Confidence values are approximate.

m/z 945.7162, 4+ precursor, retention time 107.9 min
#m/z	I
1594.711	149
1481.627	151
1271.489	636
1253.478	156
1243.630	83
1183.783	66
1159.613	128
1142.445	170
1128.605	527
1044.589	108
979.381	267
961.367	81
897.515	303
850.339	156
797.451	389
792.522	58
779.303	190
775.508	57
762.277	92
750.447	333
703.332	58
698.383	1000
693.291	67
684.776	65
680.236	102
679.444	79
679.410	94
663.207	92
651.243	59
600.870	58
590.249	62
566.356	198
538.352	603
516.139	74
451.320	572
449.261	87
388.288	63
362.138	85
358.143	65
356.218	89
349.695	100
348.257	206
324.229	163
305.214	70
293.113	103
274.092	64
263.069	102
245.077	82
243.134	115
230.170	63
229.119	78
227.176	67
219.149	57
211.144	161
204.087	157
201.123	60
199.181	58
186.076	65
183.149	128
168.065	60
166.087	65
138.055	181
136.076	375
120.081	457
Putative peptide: QC(cam)DEFVAEYEPLLLEILVEVM(ox)DPSFVC(cam)SK(tmtpro)
ID confidence: 0.99
Close rivals: none in contention
PTMs: carbamidomethylation on C2, oxidation on M21, carbamidomethylation on C27 and a TMTpro tag on K29
Calculated mass: 3778.8356 Da
Error: +0.0 ppm
Explained intensity: 75%
Backbone bonds with an ion: 14 of 28
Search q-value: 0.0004
Taxon: Rattus norvegicus
Precursor neutral mass: 3778.836 Da
Residues the ladder does not order: Q1-F5, P11-L12, L14-M21, P23-F25
Annotation: 698.383 y3+ | 1271.489 b10+ | 538.352 y2+ | 451.320 y1+ | 1128.605 y7+ | 120.081 imm. F | 797.451 y4+ | 136.076 imm. Y | 979.381 b8+ | 566.356 int(PLLLE) | 779.303 b6+ | 1142.445 b9+ | 324.229 int(PLL) | 211.144 int(PL) | 850.339 b7+ | 1253.478 b10-H2O+ | 1481.627 b12+ | 1594.711 b13+ | 183.149 int(PL-CO) | 243.134 int(LE) | 293.113 int(EY) | 263.069 int(M(ox)D) | 680.236 b5+ | 349.695 y3++ | 663.207 b5-NH3+ | 762.277 b6-NH3+ | 356.218 int(LLE) | 362.138 int(VM(ox)D) | 1243.630 y8+ | 245.077 int(DE) | 961.367 b8-H2O+ | 229.119 int(VE) | 516.139 b4-NH3+ | 305.214 cleaved tag | 227.176 int(LL) | 201.123 int(VE-CO) | 199.181 int(LL-CO)

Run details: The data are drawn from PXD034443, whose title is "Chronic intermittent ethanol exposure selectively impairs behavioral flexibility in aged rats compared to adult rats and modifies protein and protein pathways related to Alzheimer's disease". The sample originates from Rattus norvegicus. Recorded for this sample: material: hippocampus; time: young adult (8 weeks old at start); tmt mix: ethanol gavage and water gavage rats; fraction: 19. The protease used was trypsin. Instrument = Q Exactive HF.